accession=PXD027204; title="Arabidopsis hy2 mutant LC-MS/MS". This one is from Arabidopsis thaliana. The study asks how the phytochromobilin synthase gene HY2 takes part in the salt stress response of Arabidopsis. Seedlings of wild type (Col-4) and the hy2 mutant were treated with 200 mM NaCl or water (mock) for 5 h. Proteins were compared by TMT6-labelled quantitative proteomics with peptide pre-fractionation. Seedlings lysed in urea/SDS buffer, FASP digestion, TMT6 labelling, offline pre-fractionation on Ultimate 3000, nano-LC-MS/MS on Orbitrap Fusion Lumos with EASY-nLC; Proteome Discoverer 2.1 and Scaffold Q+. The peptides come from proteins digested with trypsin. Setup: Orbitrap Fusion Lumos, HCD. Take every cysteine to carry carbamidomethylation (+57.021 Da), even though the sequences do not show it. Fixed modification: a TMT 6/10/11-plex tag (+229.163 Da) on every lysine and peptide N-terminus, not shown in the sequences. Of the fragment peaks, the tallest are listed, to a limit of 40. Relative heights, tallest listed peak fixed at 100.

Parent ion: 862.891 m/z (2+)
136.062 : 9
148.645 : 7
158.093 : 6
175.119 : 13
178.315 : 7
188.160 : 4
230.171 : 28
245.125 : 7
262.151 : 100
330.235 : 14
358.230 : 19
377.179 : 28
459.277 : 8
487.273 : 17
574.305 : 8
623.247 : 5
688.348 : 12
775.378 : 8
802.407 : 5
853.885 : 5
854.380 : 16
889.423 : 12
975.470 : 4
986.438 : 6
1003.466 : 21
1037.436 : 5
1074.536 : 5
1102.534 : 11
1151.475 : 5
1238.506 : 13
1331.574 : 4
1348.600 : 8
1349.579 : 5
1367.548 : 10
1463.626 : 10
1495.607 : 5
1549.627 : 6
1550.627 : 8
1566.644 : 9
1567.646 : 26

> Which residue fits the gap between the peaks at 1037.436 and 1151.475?
The interval measures 114.039 and matches asparagine (N), residue mass 114.043.

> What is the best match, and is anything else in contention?
QESNSNNVMDDSR, probability 0.99

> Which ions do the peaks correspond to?
y1-17 (158.093), y1 (175.119), intact tag (230.171), y2-17 (245.125), y2 (262.151), a1 (330.235), b1 (358.230), y3 (377.179), a2 (459.277), b2 (487.273), b3 (574.305), y5 (623.247), b4 (688.348), b5 (775.378), precursor-18^2 (853.885), precursor-17^2 (854.380), b6 (889.423), a7 (975.470), b7-17 (986.438), b7 (1003.466), y9 (1037.436), a8 (1074.536), b8 (1102.534), y10 (1151.475), y11 (1238.506), b10-17 (1331.574), b10 (1348.600), y12 (1367.548), b11 (1463.626)

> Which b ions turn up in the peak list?
b1, b2, b3, b4, b5, b6, b7, b8, b10 and b11.